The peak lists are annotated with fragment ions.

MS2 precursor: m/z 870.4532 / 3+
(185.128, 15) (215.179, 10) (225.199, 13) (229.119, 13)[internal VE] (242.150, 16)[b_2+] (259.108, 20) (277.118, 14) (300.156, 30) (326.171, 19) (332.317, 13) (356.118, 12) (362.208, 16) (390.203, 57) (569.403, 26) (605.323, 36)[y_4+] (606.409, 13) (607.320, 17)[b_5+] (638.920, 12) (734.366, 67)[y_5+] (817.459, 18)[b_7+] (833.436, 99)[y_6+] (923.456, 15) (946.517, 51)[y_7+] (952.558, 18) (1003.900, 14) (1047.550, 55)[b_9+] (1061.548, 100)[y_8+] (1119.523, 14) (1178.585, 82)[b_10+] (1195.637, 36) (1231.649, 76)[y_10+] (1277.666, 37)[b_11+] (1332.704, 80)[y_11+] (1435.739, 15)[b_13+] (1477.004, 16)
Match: LQVEHPITEMVTGLDLVEWMIR
P(correct): 99%
Elemental formula: C117H189N29O34S2; Calculated monoisotopic mass: 2608.3393 Da; Error: -0.6 ppm; Bond coverage: 13 of 21; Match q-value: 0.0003; Organism: Saccharomyces cerevisiae

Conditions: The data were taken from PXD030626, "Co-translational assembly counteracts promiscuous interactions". Sample organism: Saccharomyces cerevisiae. Recorded for this sample: material: affinity pull-down eluate. Digest: trypsin. Spectra from Orbitrap Fusion Lumos. Where isotope peaks gave a fragment's charge, it was converted to its singly charged m/z.